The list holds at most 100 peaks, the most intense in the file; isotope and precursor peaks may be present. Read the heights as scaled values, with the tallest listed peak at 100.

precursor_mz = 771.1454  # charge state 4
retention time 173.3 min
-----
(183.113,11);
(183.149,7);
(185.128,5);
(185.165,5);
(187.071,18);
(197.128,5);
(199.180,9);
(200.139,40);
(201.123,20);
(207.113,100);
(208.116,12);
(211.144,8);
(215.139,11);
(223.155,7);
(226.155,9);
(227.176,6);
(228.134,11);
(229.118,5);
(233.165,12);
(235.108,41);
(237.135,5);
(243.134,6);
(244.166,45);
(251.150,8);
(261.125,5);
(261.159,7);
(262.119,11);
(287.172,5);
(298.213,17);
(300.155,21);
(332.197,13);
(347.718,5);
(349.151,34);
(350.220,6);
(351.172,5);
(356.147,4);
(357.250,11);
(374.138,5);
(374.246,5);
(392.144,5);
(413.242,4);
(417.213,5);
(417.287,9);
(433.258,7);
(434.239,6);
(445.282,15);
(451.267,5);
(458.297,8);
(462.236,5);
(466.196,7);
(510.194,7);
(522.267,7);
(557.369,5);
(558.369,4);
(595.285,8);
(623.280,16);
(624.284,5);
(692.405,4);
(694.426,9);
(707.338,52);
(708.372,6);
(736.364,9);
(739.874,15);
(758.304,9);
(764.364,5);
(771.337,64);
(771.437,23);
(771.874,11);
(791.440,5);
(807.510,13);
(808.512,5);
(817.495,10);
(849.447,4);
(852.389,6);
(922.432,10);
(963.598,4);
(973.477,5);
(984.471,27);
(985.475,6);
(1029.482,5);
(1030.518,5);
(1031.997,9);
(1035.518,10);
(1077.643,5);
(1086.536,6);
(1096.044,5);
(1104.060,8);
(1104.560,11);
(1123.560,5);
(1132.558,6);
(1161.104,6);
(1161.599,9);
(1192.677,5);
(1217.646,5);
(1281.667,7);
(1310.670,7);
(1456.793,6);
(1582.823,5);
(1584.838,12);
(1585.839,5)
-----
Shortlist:
  SFNIGEIIDQEHIGATYDNGVLHVTLPK at M+1 (prob. 70%)
  SFNIGEIIDQ(+0.98)EHIGATYDNGVLHVTLPK (prob. 15%)
  another sequence or form (prob. 15%)
Protein match: Heat shock protein, HSP20 family (CT0644, Q8KEP2)
Protein positions: 92-119
Species: Chlorobaculum tepidum
Interpreted peaks (top candidate): 207.11 a2 | 244.17 y2 | 235.11 b2 | 349.15 b3 | 300.16 IGE internal | 739.87 b13-18^2+ | 445.28 y8-17^2+ | 807.51 y7 | 208.12 a2 13C | 1584.84 y15 | 357.25 y3 | 1104.56 y20^2+ 13C | 226.16 y2-18 | 694.43 y6 | 1104.06 y20^2+ | 458.30 y4 | 510.19 DQEH internal | 1281.67 y23^2+ | 434.24 a4 | 1456.79 y13 | 350.22 VLH internal | 1077.64 y10 | 1192.68 y11 | 557.37 y5 | 347.72 y6^2+ | 808.51 y7 13C | 1585.84 y15 13C | 451.27 LHVT internal | 462.24 b4 | 413.24 IGEI internal | 963.60 y9 | 558.37 y5 13C

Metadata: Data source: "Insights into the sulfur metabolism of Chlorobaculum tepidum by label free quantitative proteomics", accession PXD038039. Taxonomy: Chlorobaculum tepidum TLS. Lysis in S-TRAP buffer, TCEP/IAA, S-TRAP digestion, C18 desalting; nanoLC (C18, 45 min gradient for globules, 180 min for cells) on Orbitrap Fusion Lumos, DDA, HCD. The proteins were cleaved with trypsin. The fragments were produced by HCD.